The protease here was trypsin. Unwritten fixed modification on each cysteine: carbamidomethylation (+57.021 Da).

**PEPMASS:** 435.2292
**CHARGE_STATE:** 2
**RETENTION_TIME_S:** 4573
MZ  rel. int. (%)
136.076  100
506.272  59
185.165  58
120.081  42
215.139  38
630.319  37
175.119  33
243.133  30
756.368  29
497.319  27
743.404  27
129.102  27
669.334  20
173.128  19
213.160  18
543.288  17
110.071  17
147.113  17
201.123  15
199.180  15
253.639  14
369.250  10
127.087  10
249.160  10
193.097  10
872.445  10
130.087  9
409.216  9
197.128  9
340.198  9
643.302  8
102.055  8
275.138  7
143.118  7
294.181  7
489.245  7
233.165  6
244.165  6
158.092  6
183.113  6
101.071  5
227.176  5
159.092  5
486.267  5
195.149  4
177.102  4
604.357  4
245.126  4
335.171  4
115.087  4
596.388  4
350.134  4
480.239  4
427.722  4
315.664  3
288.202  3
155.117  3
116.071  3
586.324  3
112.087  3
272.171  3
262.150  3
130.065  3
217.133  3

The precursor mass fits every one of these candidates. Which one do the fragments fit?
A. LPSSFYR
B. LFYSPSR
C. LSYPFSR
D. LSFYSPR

The peptide is LSYPFSR (C). Matches among the b and y ions: 2 for A, 3 for B, 9 for C and 6 for D.

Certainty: secure
Peak annotations: R-NH3 immonium (112.087) | F immonium (120.081) | Y immonium (136.076) | y1-NH3 (158.092) | a2 (173.128) | y1 (175.119) | b2-H2O (183.113) | b2 (201.123) | y2-NH3 (245.126) | y4++ (253.639) | y2 (262.150) | y5++ (335.171) | y3 (409.216) | y4-NH3 (489.245) | y4 (506.272) | y5 (669.334) | y6 (756.368)